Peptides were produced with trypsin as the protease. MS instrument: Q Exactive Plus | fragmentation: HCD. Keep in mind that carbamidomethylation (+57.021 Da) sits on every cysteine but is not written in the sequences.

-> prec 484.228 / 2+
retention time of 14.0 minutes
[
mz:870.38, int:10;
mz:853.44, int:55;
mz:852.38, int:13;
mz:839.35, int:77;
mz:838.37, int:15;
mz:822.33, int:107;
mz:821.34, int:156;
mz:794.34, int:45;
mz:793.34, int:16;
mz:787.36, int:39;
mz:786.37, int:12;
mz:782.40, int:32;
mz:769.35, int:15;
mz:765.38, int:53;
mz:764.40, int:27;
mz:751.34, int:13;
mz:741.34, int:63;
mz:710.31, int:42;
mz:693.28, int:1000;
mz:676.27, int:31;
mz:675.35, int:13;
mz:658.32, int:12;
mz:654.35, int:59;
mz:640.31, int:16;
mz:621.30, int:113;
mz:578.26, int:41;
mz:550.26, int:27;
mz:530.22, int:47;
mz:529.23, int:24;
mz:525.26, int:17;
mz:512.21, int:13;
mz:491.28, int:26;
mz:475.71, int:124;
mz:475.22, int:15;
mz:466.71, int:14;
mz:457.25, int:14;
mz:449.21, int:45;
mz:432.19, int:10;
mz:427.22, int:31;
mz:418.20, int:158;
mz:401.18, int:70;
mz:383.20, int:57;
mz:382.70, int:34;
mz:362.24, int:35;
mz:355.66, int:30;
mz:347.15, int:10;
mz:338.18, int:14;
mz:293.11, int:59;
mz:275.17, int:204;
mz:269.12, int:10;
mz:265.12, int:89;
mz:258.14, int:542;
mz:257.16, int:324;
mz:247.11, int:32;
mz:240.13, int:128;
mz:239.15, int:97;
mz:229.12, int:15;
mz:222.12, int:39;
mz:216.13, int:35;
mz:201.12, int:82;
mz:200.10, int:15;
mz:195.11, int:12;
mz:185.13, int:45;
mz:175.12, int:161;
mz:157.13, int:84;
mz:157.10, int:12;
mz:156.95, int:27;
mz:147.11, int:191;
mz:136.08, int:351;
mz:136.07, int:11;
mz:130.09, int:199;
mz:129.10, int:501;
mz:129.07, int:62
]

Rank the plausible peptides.
YEREDQK
Confidence in the match: probable

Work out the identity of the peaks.
693.28: b5, 258.14: y2-NH3, 129.10: y1-H2O, 136.08: Imm-Y, 257.16: y2-H2O, 275.17: y2, 130.09: y1-NH3, 147.11: y1, 821.34: b6, 475.71: prec-NH3(2+), 265.12: a2, 401.18: RED internal, 293.11: b2, 530.22: ERED internal, 449.21: b3, 578.26: b4, 787.36: y6-NH3, 550.26: a4, 529.23: REDQ internal, 793.34: a6, 475.22: prec-H2O(2+), 338.18: y5(2+), 658.32: y5-NH3, 786.37: y6-H2O, 432.19: b3-NH3, 347.15: b5(2+)

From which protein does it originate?
Gamma-crystallin C (CRYGC, Q28088), residues 93 to 99.

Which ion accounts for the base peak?
That's b5 at m/z 693.28, in other words the first 5 residues (YERED), charge 1+.

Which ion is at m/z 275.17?
The ion y2 accounts for m/z 275.17: the last 2 residues (QK), charge 1+.